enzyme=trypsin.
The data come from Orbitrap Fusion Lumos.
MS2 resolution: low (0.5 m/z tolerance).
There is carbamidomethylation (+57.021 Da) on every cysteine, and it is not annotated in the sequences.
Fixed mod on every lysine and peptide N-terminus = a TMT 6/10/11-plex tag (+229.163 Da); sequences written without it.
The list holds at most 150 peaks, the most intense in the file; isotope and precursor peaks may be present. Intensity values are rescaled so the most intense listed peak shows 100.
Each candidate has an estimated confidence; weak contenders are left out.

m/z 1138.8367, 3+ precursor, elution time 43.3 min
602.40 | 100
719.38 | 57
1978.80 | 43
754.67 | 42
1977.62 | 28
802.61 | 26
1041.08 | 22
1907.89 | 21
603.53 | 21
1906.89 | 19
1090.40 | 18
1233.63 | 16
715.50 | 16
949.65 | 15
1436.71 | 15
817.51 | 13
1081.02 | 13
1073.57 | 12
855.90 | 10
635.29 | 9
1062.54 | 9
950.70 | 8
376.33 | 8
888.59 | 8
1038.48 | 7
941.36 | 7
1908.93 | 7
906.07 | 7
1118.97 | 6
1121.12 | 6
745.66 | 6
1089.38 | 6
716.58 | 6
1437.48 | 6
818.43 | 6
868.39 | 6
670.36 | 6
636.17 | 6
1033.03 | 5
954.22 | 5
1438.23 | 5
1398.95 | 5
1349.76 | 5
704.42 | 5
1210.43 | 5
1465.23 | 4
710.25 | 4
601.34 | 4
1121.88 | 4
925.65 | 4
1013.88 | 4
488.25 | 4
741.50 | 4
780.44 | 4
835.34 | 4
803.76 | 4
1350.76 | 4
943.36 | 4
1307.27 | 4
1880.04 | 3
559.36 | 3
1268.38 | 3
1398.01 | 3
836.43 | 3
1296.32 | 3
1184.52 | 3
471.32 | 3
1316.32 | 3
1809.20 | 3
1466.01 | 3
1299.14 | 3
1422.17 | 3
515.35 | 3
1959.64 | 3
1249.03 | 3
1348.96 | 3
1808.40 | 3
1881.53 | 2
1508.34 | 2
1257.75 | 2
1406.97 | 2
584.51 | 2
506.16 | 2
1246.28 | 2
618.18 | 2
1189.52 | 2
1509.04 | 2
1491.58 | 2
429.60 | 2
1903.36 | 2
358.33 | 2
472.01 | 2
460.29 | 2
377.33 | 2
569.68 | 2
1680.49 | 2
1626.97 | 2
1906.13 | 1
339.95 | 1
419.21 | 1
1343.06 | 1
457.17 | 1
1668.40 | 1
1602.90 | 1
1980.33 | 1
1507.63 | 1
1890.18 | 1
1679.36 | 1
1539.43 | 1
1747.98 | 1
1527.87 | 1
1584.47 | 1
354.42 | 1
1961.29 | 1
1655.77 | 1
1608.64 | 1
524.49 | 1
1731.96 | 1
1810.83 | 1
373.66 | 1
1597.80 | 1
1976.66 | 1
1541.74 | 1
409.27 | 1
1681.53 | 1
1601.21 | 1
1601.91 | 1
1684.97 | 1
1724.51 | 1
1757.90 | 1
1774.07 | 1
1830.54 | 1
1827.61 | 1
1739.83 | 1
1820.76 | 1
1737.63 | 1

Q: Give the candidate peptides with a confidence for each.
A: QIT(+79.97)QEEDDS(+79.97)DEEVAPENFFSLPEK (99%)

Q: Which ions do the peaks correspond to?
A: 376.33 = y(1)+; 377.33 = y(1)+ isotope; 471.32 = b(2)+; 602.40 = y(3)+; 603.53 = y(3)+ isotope; 715.50 = y(4)+; 716.58 = y(4)+ isotope; 719.38 = y(10)++; 754.67 = y(11)++; 780.44 = b(4)+; 802.61 = y(5)+; 803.76 = y(5)+ isotope; 855.90 = b(12)-H3PO4++; 949.65 = y(6)+; 950.70 = y(6)+ isotope; 1184.52 = b(18)-H3PO4++; 1233.63 = b(18)++; 1307.27 = b(19)++; 1436.71 = y(10)+; 1978.80 = b(14)+

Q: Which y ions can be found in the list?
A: y1, y3, y4, y5, y6, y10 and y11.

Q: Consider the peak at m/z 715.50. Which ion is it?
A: m/z 715.50: y(4)+, the last 4 residues (LPEK), charge 1+.